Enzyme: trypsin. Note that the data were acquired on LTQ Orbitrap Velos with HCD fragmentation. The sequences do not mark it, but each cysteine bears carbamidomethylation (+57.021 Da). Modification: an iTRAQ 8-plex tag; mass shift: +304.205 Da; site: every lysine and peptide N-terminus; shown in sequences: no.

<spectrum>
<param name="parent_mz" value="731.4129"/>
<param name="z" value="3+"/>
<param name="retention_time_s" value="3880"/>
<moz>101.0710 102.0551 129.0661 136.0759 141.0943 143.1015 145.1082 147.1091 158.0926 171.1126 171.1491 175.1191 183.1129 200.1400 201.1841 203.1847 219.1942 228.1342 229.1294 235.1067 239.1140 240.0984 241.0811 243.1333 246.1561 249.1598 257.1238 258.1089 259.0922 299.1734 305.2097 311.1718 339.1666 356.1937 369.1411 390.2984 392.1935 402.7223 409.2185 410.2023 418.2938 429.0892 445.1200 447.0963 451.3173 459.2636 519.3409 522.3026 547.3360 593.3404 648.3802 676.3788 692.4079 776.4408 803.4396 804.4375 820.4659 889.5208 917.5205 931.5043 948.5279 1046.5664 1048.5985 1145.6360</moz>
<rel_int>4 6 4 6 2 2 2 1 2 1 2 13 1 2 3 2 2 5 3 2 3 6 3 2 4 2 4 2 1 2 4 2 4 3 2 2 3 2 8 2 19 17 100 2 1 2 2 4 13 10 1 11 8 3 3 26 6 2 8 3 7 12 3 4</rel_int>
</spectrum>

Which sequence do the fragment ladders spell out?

The precursor at m/z 731.4129 with charge 3+ has a neutral mass of 2191.217 Da.

From a start of water plus a proton (19.018), the y ions read from the C-terminal end:
y1 175.1191: +156.1013 = R
y2 246.1561: +71.0370 = A
y3 409.2185: +163.0624 = Y
y4 522.3026: +113.0841 = L/I
y5 593.3404: +71.0378 = A
y6 692.4079: +99.0675 = V
y7 820.4659: +128.0580 = Q
y8 948.5279: +128.0620 = Q
The last y ion falls 1243.70 short of MH+, which corresponds to residues left unassigned

b-ion ladder, read starting at the N-terminus, from a single proton (1.007):
b1 418.2938: +417.2865 = L/I with the terminal +304.21
b2 547.3360: +129.0422 = E
b3 676.3788: +129.0428 = E
b4 804.4375: +128.0587 = Q
b5 917.5205: +113.0830 = L/I
b6 1046.5664: +129.0459 = E
b7 1145.6360: +99.0696 = V

The complement of y 948.5279 lies 99.07 from b 1145.6360: V

IEEQLEVVQQVALYAR, calculated mass 2191.216 Da, is the peptide that was matched. Caveat: nothing in these steps tells L from I.

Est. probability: 99%
Annotation: 101.0710 is Q immonium, 102.0551 is E immonium, 136.0759 is Y immonium, 158.0926 is y1-17, 171.1126 is internal VA, 175.1191 is y1, 200.1400 is internal VQ-28, 228.1342 is internal VQ, 229.1294 is y2-17, 235.1067 is internal YA, 240.0984 is internal EQ-18, 241.0811 is internal EE-18, 243.1333 is internal LE, 246.1561 is y2, 257.1238 is internal QQ, 258.1089 is internal EQ, 259.0922 is internal EE, 299.1734 is internal QVA, 305.2097 is cleaved tag, 356.1937 is internal VQQ, 390.2984 is a1, 392.1935 is y3-17, 409.2185 is y3, 418.2938 is b1, 519.3409 is a2, 522.3026 is y4, 547.3360 is b2, 593.3404 is y5, 648.3802 is a3, 676.3788 is b3, 692.4079 is y6, 776.4408 is a4, 803.4396 is y7-17, 804.4375 is b4, 820.4659 is y7, 889.5208 is a5, 917.5205 is b5, 931.5043 is y8-17, 948.5279 is y8, 1046.5664 is b6, 1145.6360 is b7